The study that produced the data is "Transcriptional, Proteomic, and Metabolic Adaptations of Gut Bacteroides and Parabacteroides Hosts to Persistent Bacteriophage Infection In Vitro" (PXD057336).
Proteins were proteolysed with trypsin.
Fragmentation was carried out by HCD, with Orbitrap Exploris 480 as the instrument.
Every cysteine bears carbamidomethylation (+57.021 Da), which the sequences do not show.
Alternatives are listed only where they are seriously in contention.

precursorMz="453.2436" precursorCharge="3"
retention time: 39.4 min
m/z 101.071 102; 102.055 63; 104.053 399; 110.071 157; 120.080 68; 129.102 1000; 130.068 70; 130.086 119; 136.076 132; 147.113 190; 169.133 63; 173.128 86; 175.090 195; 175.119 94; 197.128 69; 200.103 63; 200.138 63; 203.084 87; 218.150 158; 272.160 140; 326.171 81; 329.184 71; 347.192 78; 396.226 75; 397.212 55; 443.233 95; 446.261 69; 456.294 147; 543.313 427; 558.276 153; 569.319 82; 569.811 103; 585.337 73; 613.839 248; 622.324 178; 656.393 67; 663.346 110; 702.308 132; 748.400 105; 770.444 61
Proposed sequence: MAQEKNLPVEAK (almost certain, 99%)
Modified residues: none
Theoretical neutral mass: 1356.7071 Da
Mass error: +1.3 ppm
Share of listed intensity explained: 70%
Cleavages seen: 9 of 11
Identified fragments: [(147.11, "y(1)"), (218.15, "y(2)"), (347.19, "y(3)"), (446.26, "y(4)"), (543.31, "y(5)"), (272.16, "y(5)++"), (656.39, "y(6)"), (770.44, "y(7)"), (613.84, "y(11)++"), (203.08, "b(2)"), (129.10, "y(1)-H2O"), (130.09, "y(1)-NH3"), (200.14, "y(2)-H2O"), (329.18, "y(3)-H2O"), (569.32, "y(10)-H2O++"), (569.81, "y(10)-NH3++"), (175.09, "a(2)"), (169.13, "internal-PV-CO"), (197.13, "internal-PV"), (200.10, "internal-AQ"), (326.17, "internal-PVE"), (101.07, "imm(Q)"), (102.06, "imm(E)"), (104.05, "imm(M)")]